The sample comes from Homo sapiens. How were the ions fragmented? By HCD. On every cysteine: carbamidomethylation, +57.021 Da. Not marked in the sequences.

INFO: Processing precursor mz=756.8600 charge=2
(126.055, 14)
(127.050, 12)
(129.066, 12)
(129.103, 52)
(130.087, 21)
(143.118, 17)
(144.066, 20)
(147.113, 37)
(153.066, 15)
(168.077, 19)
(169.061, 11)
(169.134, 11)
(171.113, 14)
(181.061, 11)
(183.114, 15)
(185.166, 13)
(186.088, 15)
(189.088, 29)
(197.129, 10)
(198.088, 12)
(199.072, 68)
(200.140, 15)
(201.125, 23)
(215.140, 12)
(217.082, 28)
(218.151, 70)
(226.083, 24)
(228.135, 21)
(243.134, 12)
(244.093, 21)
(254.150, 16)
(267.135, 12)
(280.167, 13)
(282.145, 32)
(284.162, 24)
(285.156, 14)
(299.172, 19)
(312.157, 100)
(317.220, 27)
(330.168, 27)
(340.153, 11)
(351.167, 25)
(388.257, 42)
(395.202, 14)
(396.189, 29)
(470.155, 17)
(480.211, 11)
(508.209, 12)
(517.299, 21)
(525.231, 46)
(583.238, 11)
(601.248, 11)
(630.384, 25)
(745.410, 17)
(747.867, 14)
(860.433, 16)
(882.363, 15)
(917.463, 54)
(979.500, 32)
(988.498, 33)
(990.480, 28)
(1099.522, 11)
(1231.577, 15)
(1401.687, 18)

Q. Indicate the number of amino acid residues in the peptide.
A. Number of residues: 15.

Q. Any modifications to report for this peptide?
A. Yes, this peptide carries cyclisation to pyroglutamate on the N-terminus.

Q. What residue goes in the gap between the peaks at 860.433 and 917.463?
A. The peaks are 57.030 apart, matching glycine (G) with residue mass 57.021.

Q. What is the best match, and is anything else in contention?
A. (-17.03)-QGLNEAGDDLEAVAK (90%)

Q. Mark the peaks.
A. 218.151 y2; 917.463 y9; 129.103 y1-H2O; 525.231 b5; 388.257 y4; 147.113 y1; 988.498 y10; 282.145 b3; 396.189 b4; 317.220 y3; 630.384 y6; 226.083 internal-NE-H2O; 201.125 y2-NH3; 244.093 internal-NE; 130.087 y1-NH3; 517.299 y5; 228.135 internal-LN; 1401.687 y14; 143.118 internal-GL-CO; 745.410 y7; 254.150 a3; 860.433 y8; 1231.577 y12; 200.140 y2-H2O; 171.113 internal-GL; 285.156 internal-GLN; 747.867 precursor-H2O(2+); 243.134 internal-LE; 215.140 internal-LE-CO; 508.209 b5-NH3; 129.066 internal-AG; 1099.522 y11-H2O; 169.061 b2

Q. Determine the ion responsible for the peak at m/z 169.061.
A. At m/z 169.061 the ion is b2, which denotes the first 2 residues (QG), charge 1+.

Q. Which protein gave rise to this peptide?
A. eIF5-mimic protein 1 (BZW2, Q9Y6E2), residues 36 to 50.

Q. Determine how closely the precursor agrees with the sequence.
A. The m/z should be 756.8625 in theory, so the error is -3.2 ppm.